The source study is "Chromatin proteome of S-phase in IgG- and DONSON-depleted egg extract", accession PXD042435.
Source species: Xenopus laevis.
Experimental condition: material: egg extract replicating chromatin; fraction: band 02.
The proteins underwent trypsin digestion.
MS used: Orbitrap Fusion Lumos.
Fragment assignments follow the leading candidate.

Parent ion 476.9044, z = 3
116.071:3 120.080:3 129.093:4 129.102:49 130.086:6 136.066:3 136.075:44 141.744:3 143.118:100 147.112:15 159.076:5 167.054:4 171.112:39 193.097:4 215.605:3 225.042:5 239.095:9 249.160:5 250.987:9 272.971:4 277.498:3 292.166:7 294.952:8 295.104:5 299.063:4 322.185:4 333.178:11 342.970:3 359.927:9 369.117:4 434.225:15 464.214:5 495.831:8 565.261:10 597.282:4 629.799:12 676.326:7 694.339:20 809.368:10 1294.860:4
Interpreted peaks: y1 (147.112) | y3 (333.178) | y4 (434.225) | y5 (597.282) | y6 (694.339) | y7 (809.368) | y11++ (629.799) | b2 (171.112) | y1-H2O (129.102) | y1-NH3 (130.086) | y6-H2O (676.326) | a2 (143.118) | internal-TG (159.076) | internal-YK (292.166) | internal-GYKD (464.214) | imm. Y (136.075)
Proposed sequence: AVTGYKDPYTGEK (0.99)
Elemental formula: C64H97N15O22 | Precursor mass error: -1.3 ppm | Matched intensity: 74% | Bond coverage: 7 of 12 | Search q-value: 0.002